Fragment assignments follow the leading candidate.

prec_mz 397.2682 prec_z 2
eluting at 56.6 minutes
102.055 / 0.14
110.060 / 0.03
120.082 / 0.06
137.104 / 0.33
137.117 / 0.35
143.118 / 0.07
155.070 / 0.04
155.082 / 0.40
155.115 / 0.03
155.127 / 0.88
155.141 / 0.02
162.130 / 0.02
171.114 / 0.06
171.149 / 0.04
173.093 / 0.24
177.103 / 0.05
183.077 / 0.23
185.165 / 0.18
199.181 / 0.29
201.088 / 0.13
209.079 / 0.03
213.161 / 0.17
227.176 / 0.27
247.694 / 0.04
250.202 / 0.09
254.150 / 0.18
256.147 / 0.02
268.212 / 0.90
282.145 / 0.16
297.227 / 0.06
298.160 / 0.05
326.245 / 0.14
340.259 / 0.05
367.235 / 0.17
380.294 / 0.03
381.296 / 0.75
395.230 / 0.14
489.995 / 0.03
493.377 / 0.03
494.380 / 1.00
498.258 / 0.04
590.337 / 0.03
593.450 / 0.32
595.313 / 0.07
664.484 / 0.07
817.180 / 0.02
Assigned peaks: 102.055 a1, 137.117 y1-H2O, 143.118 int(AV-CO), 155.127 y1, 171.114 int(AV), 173.093 a2, 183.077 b2-H2O, 185.165 int(VL-CO), 199.181 int(LL-CO), 201.088 b2, 213.161 int(VL), 227.176 int(LL), 247.694 y4++, 250.202 y2-H2O, 268.212 y2, 282.145 b3-H2O, 297.227 y5++, 326.245 int(VLL), 340.259 int(LLL), 381.296 y3, 395.230 b4-H2O, 494.380 y4, 593.450 y5, 664.484 y6
Match: EAVLLLK(+8.01) (near certain)
Calculated monoisotopic mass: 792.5200 Da
Share of listed intensity explained: 80%

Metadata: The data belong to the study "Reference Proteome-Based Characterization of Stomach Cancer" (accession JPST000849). The sample was obtained from Homo sapiens. Recorded for this sample: strain: MKN-74; material: cells; health: stomach cancer; fraction: fraction 7. The proteins had been digested by trypsin. Spectra from Q Exactive, fragmentation method HCD.